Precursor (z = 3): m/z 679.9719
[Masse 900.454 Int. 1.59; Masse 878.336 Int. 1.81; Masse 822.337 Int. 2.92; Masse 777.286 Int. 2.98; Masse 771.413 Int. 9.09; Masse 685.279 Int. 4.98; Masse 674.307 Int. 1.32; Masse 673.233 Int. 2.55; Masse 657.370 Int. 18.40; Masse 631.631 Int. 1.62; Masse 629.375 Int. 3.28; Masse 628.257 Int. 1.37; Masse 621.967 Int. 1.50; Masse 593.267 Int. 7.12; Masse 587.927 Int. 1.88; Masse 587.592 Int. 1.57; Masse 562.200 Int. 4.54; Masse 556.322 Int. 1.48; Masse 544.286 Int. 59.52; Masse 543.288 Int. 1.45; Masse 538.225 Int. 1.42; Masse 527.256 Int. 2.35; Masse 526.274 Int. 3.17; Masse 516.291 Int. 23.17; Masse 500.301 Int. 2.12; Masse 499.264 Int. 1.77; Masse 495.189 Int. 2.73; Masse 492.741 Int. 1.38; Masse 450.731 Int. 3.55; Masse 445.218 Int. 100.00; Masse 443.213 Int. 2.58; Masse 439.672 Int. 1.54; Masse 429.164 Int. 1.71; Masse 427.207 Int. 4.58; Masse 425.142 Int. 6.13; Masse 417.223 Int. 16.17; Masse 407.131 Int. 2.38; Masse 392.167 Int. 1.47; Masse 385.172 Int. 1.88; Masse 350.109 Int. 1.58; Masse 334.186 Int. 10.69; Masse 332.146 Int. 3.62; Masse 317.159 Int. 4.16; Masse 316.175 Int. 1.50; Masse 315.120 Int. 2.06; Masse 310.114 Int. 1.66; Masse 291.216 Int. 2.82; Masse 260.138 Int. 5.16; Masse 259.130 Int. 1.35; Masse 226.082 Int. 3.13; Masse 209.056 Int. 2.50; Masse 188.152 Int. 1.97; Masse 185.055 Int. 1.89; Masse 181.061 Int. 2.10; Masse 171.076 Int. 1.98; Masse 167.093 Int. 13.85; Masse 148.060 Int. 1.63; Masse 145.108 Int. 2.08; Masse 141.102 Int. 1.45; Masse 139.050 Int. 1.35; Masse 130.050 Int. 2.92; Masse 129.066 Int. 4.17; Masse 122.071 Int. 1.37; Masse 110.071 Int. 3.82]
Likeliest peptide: (+144.10)-DGQVINETSQHH(+57.02)DDLE
Reliability: long shot, 25%
Not ruled out: (+144.10)-DGQVINETSQH(+57.02)HDDLE, long shot, 10%
Localization is not certain.
Peak identities (best match): y1 at 148.060, y5 at 685.279, y6 at 822.337, b1 at 260.138, b2 at 317.159, b3 at 445.218, b4 at 544.286, b5 at 657.370, b6 at 771.413, b7 at 900.454, y1-H2O at 130.050, b3-H2O at 427.207, b4-H2O at 526.274, b4-NH3 at 527.256, a3 at 417.223, a4 at 516.291, a5 at 629.375, precursor-NH3+++ at 674.307, H(+57.02)D internal at 310.114, HH(+57.02) internal at 332.146, H(+57.02)DD internal at 425.142, H(+57.02)DDL internal at 538.225, HH(+57.02)DD internal at 562.200, imm H at 110.071, intact tag at 145.108

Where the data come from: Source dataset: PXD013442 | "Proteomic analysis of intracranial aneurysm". Biological source: Homo sapiens. Recorded for this sample: material: brain vessel tissue; groups in itraq mix: control and three intracranial aneurysm subgroups (pooled). For digestion, trypsin was used. Precursors were fragmented using HCD; instrument: LTQ Orbitrap.